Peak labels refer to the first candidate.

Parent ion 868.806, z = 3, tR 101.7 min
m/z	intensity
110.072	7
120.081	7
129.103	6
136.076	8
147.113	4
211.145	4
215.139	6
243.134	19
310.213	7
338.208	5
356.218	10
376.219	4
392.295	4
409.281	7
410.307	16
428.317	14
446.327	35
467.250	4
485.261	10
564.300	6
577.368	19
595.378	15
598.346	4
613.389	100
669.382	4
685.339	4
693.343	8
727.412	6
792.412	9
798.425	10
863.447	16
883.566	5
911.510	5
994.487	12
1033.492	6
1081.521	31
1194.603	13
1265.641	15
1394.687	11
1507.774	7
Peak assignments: 147.113 -> y1, 376.219 -> y4, 564.300 -> y6, 693.343 -> y7, 792.412 -> y8, 863.447 -> y9, 994.487 -> y10, 1081.521 -> y11, 1194.603 -> y12, 1265.641 -> y13, 1394.687 -> y14, 1507.774 -> y15, 129.103 -> y1-H2O, 215.139 -> int. EL-CO, 243.134 -> int. EL, 338.208 -> int. ELL-H2O, 356.218 -> int. ELL, 485.261 -> int. ELLE
Best hit: EKARKELLELEALSMAVESTGTAK
Estimated confidence: 0.99
Modifications: none | Theoretical neutral mass: 2603.3840 Da | Matched intensity: 40% | Neutral mass: 2603.396 Da | Residues whose order the peaks leave open: E1-E9, S19-T20, G21-A23

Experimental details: The sample analysed here came from Homo sapiens. Experimental condition: material: kidney tissue; method: LC-MS/MS, Q Exactive HF. Fragmentation used: HCD.